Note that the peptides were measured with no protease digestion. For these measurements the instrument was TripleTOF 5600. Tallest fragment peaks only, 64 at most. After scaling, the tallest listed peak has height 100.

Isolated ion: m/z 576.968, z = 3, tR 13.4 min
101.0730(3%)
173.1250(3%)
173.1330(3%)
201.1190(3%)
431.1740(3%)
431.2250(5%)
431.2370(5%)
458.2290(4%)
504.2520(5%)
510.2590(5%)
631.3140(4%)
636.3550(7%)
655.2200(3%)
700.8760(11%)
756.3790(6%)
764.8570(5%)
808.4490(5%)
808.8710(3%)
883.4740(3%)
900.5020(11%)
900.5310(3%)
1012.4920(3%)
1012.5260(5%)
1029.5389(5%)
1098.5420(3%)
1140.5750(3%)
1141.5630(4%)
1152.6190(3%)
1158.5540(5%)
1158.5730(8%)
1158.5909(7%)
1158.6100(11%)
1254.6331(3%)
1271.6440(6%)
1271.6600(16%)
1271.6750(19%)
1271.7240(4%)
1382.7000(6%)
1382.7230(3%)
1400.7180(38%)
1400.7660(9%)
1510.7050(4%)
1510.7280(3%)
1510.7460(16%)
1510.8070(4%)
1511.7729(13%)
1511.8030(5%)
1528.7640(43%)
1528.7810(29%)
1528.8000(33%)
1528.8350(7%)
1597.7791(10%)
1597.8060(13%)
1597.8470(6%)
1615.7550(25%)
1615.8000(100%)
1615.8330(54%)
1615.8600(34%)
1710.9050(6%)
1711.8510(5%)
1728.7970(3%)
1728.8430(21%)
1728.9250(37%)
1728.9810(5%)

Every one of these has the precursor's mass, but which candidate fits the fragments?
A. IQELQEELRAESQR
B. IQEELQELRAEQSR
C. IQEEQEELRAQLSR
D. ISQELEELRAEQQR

Candidate D, ISQELEELRAEQQR.

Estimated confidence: 99%
Peaks accounted for:
431.2370: y3
631.3140: y5
900.5020: y7
1029.5389: y8
1158.5909: y9
1271.6750: y10
636.3550: y10²⁺
1400.7180: y11
700.8760: y11²⁺
1528.7640: y12
510.2590: y12³⁺
1615.8000: y13
201.1190: b2
458.2290: b4
883.4740: y7-NH3
1012.5260: y8-NH3
1140.5750: y9-H2O
1141.5630: y9-NH3
1254.6331: y10-NH3
1382.7000: y11-H2O
1510.7460: y12-H2O
1511.7729: y12-NH3
756.3790: y12-NH3²⁺
1597.8060: y13-H2O
1152.6190: b10-NH3
173.1250: a2
101.0730: Q immonium